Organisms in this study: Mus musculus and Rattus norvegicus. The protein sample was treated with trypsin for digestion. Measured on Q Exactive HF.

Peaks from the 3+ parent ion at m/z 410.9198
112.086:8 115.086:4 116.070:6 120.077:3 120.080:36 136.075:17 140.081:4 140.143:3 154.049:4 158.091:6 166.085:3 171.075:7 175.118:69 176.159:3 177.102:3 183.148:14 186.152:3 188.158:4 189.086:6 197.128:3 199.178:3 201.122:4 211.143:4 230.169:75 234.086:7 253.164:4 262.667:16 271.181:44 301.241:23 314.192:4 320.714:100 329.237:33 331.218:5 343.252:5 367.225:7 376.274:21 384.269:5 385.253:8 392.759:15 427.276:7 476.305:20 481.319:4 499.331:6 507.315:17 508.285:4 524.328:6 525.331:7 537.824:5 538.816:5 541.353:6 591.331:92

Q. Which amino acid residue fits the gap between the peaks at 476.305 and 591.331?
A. The step is 115.026; aspartate (D) has residue mass 115.027 and matches it.

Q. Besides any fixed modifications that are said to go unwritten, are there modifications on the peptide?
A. Yes, list a TMT 6/10/11-plex tag on the N-terminus.

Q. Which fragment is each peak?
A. 112.086 is immonium R-NH3, 120.080 is immonium F, 158.091 is y1-NH3, 175.118 is y1, 183.148 is internal PI-CO, 197.128 is internal VP, 211.143 is internal PI, 230.169 is intact tag, 262.667 is y4-NH3++, 271.181 is y4++, 301.241 is a1, 314.192 is y2-NH3, 320.714 is y5++, 329.237 is b1, 331.218 is y2, 427.276 is y3-NH3, 476.305 is b2, 524.328 is y4-NH3, 541.353 is y4, 591.331 is b3

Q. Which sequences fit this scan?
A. [TMT6plex]-VFDVPIRR
Certainty: 99%
Not ruled out: none found

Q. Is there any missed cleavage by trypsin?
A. Count: 1. Location: after R7.

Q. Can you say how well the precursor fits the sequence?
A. The deviation from the calculated m/z of 410.9222 is -5.8 ppm.